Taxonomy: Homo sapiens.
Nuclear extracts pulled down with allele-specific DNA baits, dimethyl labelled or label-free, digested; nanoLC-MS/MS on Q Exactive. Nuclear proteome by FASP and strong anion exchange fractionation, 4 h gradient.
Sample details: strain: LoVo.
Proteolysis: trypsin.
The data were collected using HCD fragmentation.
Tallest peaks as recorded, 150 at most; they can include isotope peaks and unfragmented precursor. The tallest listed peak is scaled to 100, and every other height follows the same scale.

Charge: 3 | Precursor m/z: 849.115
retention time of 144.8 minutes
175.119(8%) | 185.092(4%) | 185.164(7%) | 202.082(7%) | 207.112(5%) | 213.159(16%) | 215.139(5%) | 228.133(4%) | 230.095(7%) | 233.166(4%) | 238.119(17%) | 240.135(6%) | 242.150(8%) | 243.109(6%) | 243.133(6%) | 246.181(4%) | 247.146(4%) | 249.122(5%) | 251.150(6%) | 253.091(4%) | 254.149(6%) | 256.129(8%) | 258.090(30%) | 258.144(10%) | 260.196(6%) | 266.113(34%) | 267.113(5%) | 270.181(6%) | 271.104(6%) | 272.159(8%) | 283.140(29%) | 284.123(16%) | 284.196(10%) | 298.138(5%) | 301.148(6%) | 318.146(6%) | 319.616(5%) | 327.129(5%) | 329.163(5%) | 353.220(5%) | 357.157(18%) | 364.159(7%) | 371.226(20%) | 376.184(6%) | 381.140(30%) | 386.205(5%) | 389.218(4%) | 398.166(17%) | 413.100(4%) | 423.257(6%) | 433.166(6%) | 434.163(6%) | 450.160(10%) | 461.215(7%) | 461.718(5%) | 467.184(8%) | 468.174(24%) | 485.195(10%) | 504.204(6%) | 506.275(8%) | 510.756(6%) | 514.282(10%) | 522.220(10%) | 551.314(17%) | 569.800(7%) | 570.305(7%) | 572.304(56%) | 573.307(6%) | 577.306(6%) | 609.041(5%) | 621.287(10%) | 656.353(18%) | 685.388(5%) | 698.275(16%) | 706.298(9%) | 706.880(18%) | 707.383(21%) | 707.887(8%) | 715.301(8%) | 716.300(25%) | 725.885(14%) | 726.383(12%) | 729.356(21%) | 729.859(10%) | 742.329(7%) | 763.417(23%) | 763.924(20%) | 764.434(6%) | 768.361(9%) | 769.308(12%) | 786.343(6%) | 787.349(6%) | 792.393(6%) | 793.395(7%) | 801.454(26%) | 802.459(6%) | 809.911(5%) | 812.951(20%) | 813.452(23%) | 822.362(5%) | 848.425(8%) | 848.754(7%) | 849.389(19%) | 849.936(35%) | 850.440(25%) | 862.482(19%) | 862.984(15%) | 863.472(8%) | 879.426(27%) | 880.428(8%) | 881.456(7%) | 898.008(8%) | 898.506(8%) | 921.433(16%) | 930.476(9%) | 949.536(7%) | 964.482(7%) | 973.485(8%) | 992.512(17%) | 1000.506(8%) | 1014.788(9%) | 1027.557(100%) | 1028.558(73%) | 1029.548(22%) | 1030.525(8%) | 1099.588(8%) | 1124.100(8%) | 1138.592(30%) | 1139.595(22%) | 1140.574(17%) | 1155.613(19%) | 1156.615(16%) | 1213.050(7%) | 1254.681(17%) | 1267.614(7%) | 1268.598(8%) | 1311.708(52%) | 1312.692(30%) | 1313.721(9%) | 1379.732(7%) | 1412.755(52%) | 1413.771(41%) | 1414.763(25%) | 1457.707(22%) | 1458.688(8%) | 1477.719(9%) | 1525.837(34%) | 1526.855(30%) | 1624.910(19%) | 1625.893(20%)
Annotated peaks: y2 +LK (260.20), y3 +Y (423.26), y4 +Q (551.31), y6 +HI (801.45), y8 +PE (1027.56), y8++ (514.28), y9 +Q (1155.61), y10 +V (1254.68), y11 +G (1311.71), y11++ (656.35), y12 +T (1412.76), y12++ (706.88), y13 +I (1525.84), y13++ (763.42), y14 +V (1624.91), y14++ (812.95), y15++ +V (862.48), y16++ +A (898.01), b2 +[Carbamyl]-EK (301.15), b7 (822.36), b8 +V (921.43), b8++ (461.22), b9++ +V (510.76), y9-NH3 (1138.59), y9-NH3++ (569.80), b2-H2O (283.14), b2-NH3 (284.12), b3-H2O (398.17), b4-H2O (485.20), internal TGV-H2O (240.14), internal TAV-H2O (254.15), internal TGV (258.14), internal AVV (270.18), internal TAV (272.16), internal PEH (364.16), internal TAVV (371.23), internal TGVQ (386.21), internal PEHIQY (768.36), b8++ iso1 (461.72), y9-NH3++ iso1 (570.31), y12++ iso1 (707.38), y12++ iso2 (707.89), y13++ iso1 (763.92), y6 iso1 (802.46), y14++ iso1 (813.45), y15++ iso1 (862.98), y16++ iso1 (898.51), y8 iso1 (1028.56), y9-NH3 iso1 (1139.60), y9 iso1 (1156.62)
Suggested sequence: [Carbamyl]-EKDSFTAVVITGVQPEHIQYLK, probability 99%
Modifications: carbamylation on the N-terminus | Taxon: Homo sapiens